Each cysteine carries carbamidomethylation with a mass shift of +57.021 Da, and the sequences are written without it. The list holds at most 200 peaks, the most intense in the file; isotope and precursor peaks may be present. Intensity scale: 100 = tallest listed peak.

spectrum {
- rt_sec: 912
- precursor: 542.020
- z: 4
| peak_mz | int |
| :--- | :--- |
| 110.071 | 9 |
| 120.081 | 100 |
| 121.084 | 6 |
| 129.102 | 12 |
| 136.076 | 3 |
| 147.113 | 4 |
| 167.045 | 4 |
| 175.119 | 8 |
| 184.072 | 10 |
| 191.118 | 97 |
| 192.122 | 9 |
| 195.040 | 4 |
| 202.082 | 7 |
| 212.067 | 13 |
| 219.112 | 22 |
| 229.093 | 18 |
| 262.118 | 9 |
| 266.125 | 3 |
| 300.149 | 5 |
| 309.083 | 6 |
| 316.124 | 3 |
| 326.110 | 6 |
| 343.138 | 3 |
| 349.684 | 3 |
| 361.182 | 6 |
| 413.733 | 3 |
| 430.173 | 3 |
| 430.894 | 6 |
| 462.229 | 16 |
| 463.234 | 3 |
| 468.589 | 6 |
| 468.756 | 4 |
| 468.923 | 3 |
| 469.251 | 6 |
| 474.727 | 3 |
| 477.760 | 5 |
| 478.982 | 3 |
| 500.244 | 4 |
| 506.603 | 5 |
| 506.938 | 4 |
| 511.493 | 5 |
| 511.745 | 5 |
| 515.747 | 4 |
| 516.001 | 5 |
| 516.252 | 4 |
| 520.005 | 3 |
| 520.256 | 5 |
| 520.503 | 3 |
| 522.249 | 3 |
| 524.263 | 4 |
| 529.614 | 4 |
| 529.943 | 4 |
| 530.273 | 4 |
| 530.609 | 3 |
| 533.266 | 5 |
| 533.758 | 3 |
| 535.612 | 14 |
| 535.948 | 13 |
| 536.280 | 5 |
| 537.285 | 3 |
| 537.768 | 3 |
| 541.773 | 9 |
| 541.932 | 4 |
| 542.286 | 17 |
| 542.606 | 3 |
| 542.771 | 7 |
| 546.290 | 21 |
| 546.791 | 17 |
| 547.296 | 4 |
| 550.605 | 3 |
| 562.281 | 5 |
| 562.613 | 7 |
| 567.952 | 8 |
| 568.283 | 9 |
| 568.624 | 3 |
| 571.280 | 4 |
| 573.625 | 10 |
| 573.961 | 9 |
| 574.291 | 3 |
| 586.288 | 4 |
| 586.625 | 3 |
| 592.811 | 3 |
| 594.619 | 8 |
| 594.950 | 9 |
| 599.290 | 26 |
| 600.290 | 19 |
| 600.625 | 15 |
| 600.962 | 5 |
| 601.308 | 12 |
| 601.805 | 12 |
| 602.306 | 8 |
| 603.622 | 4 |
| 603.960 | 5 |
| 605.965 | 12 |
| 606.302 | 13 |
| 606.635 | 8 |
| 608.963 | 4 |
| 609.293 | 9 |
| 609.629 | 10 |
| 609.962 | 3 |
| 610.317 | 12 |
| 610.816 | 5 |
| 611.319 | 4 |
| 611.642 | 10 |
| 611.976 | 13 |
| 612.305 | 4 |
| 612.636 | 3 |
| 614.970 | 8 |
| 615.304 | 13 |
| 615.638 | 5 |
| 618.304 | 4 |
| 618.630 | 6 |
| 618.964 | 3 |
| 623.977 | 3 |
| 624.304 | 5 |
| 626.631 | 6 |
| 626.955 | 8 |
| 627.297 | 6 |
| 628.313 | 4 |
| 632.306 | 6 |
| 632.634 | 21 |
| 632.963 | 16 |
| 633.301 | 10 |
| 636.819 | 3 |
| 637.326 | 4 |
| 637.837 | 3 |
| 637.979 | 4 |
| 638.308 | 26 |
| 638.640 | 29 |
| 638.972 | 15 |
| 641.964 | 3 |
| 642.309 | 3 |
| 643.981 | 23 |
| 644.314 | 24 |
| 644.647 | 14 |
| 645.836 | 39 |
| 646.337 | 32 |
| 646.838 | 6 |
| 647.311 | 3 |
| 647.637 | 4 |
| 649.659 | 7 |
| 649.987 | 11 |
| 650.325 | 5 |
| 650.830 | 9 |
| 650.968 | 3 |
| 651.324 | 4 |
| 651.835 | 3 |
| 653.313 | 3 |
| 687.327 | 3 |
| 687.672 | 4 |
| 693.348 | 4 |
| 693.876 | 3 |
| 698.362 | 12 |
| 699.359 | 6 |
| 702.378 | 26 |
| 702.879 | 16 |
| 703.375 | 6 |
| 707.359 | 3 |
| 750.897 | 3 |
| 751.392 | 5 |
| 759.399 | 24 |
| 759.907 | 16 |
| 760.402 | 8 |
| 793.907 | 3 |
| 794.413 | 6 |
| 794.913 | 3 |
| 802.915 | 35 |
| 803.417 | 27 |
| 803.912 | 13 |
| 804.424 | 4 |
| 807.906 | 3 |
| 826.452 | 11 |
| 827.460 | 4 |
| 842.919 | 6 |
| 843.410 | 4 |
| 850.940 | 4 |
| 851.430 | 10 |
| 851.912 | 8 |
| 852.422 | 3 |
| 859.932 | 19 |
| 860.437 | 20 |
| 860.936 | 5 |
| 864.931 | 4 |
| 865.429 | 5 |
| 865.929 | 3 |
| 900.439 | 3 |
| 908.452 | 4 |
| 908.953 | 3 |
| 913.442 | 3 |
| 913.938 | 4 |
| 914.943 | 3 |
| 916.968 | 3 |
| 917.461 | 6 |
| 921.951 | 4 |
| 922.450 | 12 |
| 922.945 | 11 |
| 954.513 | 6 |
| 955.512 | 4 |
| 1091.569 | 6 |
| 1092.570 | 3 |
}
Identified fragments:
  175.12 y1
  361.18 y3
  462.23 y4
  599.29 y5
  300.15 y5^2+
  698.36 y6
  349.68 y6^2+
  826.45 y7
  413.73 y7^2+
  954.51 y8
  477.76 y8^2+
  1091.57 y9
  546.29 y9^2+
  610.32 y10^2+
  645.84 y11^2+
  430.89 y11^3+
  702.38 y12^2+
  468.59 y12^3+
  759.40 y13^2+
  506.60 y13^3+
  802.92 y14^2+
  535.61 y14^3+
  859.93 y15^2+
  573.63 y15^3+
  916.97 y16^2+
  611.64 y16^3+
  649.66 y17^3+
  524.26 y18^4+
  219.11 b2
  468.76 y8-H2O^2+
  469.25 y8-NH3^2+
  601.31 y10-H2O^2+
  637.33 y11-NH3^2+
  793.91 y14-H2O^2+
  850.94 y15-H2O^2+
  851.43 y15-NH3^2+
  908.45 y16-NH3^2+
  430.17 b4-NH3
  843.41 b15-H2O^2+
  922.45 b17-H2O^2+
  191.12 a2
  537.77 prec-NH3^4+
  184.07 internal NS-H2O
  202.08 internal NS
  229.09 internal NN
  262.12 internal FN
  266.13 internal QH
  316.12 internal NNS
  343.14 internal NNN
  110.07 H immonium
  120.08 F immonium
  121.08 F immonium isotope
  192.12 a2 isotope
  463.23 y4 isotope
  468.92 y12^3+ isotope
  506.94 y13^3+ isotope
  535.95 y14^3+ isotope
  536.28 y14^3+ 2nd isotope
  546.79 y9^2+ isotope
  547.30 y9^2+ 2nd isotope
  573.96 y15^3+ isotope
  574.29 y15^3+ 2nd isotope
  600.29 y5 isotope
  601.81 y10-H2O^2+ isotope
  602.31 y10-H2O^2+ 2nd isotope
  610.82 y10^2+ isotope
  611.32 y10^2+ 2nd isotope
  611.98 y16^3+ isotope
  612.31 y16^3+ 2nd isotope
  612.64 y16^3+ 3rd isotope
  646.34 y11^2+ isotope
  646.84 y11^2+ 2nd isotope
  699.36 y6 isotope
  702.88 y12^2+ isotope
  703.38 y12^2+ 2nd isotope
  759.91 y13^2+ isotope
  760.40 y13^2+ 2nd isotope
  803.42 y14^2+ isotope
  803.91 y14^2+ 2nd isotope
  827.46 y7 isotope
  860.44 y15^2+ isotope
  860.94 y15^2+ 2nd isotope
  908.95 y16-NH3^2+ isotope
  922.95 b17-H2O^2+ isotope
  955.51 y8 isotope
  1092.57 y9 isotope
Interpretation: AFNNNSNLAQHQKVHTGER - 0.99
Modified residues: none
Monoisotopic mass: 2164.0522 Da
Cleavages seen: 17 of 18

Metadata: Sample conditions: run type: standard. Peptide fragmentation: HCD. Source: synthetic peptides.